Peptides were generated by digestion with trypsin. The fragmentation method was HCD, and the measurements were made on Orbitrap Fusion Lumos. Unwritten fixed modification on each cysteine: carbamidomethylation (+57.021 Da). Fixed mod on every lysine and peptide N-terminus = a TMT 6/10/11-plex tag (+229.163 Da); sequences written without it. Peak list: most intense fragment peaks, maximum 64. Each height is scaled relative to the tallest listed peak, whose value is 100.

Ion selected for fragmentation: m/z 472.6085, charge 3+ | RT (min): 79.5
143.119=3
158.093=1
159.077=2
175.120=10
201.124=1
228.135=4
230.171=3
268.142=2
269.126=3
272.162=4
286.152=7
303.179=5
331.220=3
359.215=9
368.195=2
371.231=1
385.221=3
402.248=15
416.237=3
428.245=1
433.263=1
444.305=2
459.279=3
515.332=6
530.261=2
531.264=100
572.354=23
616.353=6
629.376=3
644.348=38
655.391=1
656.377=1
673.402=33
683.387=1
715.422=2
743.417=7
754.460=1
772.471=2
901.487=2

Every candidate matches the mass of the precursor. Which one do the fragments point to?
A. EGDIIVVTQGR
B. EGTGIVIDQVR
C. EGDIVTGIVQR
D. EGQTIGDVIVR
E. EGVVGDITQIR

Candidate C, EGDIVTGIVQR. Ion types: b and y; matched: 6 for A, 4 for B, 13 for C, 3 for D and 3 for E.

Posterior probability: 99%
Marked peaks: 158.093 = y1-NH3 | 159.077 = int TG | 175.120 = y1 | 201.124 = int VT | 228.135 = int VQ | 230.171 = whole tag | 272.162 = int TGI | 286.152 = y2-NH3 | 303.179 = y2 | 331.220 = a1 | 359.215 = b1 | 371.231 = int IVTG | 385.221 = y3-NH3 | 402.248 = y3 | 416.237 = b2 | 515.332 = y4 | 531.264 = b3 | 572.354 = y5 | 616.353 = a4 | 644.348 = b4 | 655.391 = y6-H2O | 656.377 = y6-NH3 | 673.402 = y6 | 715.422 = a5 | 743.417 = b5 | 754.460 = y7-H2O | 772.471 = y7 | 901.487 = b7